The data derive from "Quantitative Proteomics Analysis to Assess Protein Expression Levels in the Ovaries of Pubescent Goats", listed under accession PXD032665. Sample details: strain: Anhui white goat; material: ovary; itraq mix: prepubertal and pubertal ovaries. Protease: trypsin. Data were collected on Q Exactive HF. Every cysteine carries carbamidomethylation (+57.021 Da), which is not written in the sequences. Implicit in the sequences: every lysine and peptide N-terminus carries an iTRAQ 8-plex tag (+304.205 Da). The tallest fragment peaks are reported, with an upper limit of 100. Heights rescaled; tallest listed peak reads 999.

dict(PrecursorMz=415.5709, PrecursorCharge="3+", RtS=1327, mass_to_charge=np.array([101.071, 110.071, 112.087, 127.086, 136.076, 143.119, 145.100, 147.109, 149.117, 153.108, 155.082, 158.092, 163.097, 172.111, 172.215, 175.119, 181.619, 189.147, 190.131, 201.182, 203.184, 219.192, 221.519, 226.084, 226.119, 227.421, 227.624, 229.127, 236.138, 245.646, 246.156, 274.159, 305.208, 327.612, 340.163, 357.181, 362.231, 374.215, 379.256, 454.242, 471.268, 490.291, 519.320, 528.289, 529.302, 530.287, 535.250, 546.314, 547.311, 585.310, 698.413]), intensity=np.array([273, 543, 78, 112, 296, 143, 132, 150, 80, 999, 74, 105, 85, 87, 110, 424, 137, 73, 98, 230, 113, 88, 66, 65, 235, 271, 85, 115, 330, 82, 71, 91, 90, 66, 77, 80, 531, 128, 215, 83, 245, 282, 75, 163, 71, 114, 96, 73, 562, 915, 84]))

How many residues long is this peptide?
10 residues long.

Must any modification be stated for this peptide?
No, none to report.

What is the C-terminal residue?
R (arginine).

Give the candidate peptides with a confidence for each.
GQGLGGPQAR, probability 0.99

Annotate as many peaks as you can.
imm Q 101.071
imm R-NH3 112.087
internal-GP-CO 127.086
internal-GP 155.082
y1-NH3 158.092
y1 175.119
internal-PQ 226.119
y4-NH3²⁺ 227.624
y2-NH3 229.127
y4²⁺ 236.138
y2 246.156
internal-GGPQ 340.163
b1 362.231
y3 374.215
y4-NH3 454.242
y4 471.268
b2 490.291
a3 519.320
y5 528.289
b3-H2O 529.302
b3-NH3 530.287
b3 547.311
y6 585.310

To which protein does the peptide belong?
Ig-like domain-containing protein (A0A452F074), residues 93 to 102.